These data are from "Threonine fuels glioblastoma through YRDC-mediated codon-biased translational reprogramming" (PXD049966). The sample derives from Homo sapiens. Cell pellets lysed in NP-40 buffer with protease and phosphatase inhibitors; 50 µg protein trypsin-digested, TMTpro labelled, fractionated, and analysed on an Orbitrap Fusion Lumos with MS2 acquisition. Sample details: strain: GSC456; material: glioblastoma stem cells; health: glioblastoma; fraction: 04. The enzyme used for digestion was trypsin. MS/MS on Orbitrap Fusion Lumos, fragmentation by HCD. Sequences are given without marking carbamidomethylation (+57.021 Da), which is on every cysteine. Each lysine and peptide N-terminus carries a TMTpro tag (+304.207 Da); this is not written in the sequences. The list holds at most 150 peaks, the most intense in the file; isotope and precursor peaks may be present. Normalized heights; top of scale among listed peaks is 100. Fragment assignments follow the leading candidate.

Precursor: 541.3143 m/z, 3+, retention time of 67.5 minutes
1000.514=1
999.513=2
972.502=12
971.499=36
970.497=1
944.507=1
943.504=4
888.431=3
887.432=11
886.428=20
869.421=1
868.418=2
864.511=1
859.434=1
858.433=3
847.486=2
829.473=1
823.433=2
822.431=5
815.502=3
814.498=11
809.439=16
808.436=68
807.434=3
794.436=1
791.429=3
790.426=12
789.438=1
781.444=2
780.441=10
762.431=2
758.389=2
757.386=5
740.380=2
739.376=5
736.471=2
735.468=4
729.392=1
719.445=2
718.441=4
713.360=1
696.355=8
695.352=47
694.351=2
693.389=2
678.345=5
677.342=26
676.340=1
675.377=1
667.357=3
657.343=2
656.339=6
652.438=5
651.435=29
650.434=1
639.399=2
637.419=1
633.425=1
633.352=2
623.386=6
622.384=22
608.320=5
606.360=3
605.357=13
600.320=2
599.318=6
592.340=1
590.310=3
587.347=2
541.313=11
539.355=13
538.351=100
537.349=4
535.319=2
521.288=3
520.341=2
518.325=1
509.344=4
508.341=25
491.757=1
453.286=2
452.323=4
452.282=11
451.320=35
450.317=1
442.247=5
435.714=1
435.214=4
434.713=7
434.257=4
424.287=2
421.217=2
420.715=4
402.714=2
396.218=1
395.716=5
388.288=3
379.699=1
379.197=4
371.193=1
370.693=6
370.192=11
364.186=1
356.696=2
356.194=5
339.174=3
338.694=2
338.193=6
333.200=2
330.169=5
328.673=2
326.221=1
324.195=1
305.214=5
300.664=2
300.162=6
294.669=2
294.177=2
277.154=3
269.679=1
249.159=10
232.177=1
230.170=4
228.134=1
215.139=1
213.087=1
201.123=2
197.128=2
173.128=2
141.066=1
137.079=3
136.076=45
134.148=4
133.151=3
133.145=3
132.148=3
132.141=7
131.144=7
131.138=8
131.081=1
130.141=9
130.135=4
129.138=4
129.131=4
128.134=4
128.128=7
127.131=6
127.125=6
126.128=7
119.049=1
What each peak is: reporter ion = 126.128 | reporter ion = 127.125 | reporter ion = 127.131 | reporter ion = 128.128 | reporter ion = 128.134 | reporter ion = 129.131 | reporter ion = 129.138 | reporter ion = 130.135 | reporter ion = 130.141 | reporter ion = 131.138 | reporter ion = 131.144 | reporter ion = 132.141 | reporter ion = 132.148 | reporter ion = 133.145 | reporter ion = 133.151 | reporter ion = 134.148 | imm Y = 136.076 | imm Y iso1 = 137.079 | SI-CO internal = 173.128 | SI internal = 201.123 | IY-CO internal = 249.159 | y2++ = 269.679 | IY internal = 277.154 | cleaved tag = 305.214 | y3++ = 326.221 | SIY internal = 364.186 | b1 = 434.257 | y1 = 451.320 | y1 iso1 = 452.323 | y2-H2O = 520.341 | b2 = 521.288 | y2 = 538.351 | y2 iso1 = 539.355 | parent+++ = 541.313 | b3-H2O = 590.310 | b3 = 608.320 | y3-H2O = 633.425 | y3 = 651.435 | y3 iso1 = 652.438 | a4 = 667.357 | b4-H2O = 677.342 | b4-H2O iso1 = 678.345 | b4 = 695.352 | b4 iso1 = 696.355 | a5 = 780.441 | a5 iso1 = 781.444 | b5-H2O = 790.426 | b5-H2O iso1 = 791.429 | b5 = 808.436 | b5 iso1 = 809.439 | y4 = 814.498 | y4 iso1 = 815.502 | a6 = 943.504 | a6 iso1 = 944.507 | b6 = 971.499 | b6 iso1 = 972.502
Sequence: ESSSIYISK (confidence 99%)
Mods: only the fixed ones
Molecular formula: C60[13C]14H122N12[15N]4O23
Calculated mass: 1620.9220 Da
Error: -0.6 ppm
Share of listed intensity explained: 66%
Cleavages seen: 8 of 8
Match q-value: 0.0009
Protein's organism: Homo sapiens
Observed mass: 1620.921 Da
Order not fixed by the main ion series: none
Probably mixed in: FM(+15.99)GTELNGK, 3+, precursor 540.97. Ions: y2 = 508.341 | b2 = 599.318 | y3 = 622.384 | b3 = 656.339 | y4 = 735.468 | b4 = 757.386 | y5 = 864.511 | b5 = 886.428 | b6 = 999.513